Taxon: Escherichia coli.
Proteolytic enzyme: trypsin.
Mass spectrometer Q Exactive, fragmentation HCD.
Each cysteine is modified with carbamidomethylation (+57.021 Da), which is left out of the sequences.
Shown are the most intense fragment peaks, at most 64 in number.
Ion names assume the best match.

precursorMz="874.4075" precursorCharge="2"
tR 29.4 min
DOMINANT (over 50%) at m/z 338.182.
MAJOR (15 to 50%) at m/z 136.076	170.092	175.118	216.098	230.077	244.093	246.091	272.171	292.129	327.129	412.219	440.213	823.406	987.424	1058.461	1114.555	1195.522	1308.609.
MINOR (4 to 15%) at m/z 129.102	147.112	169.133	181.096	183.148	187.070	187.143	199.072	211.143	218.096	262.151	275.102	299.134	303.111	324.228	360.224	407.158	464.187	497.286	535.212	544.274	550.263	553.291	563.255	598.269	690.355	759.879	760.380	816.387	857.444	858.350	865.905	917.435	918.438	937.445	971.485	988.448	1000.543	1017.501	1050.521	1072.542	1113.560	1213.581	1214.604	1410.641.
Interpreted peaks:
m/z 175.118: y1 +R
m/z 338.182: y2 +Y
m/z 550.263: y4 +PD
m/z 987.424: y8
m/z 1058.461: y9 +A
m/z 1195.522: y10 +H
m/z 598.269: y10^2
m/z 1308.609: y11 +L
m/z 759.879: y13^2 +PL
m/z 230.077: b2 +DN
m/z 327.129: b3 +P
m/z 440.213: b4 +L
m/z 553.291: b5 +L
m/z 690.355: b6 +H
m/z 1410.641: b13
m/z 299.134: a3
m/z 412.219: a4
m/z 865.905: prec-NH3^2
m/z 183.148: internal PL-CO
m/z 211.143: internal PL
m/z 216.098: internal NE-CO
m/z 244.093: internal NE
m/z 324.228: internal PLL
m/z 136.076: imm. Y
m/z 760.380: y13^2+i
First choice: DNPLLHAGHNEPDYR (99%)
Modified residues: none
Matched intensity: 55%
Bonds covered: 9 of 14
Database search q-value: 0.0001
Protein: Glycogen debranching enzyme (glgX, Q8X6X8)
Residues: 106-120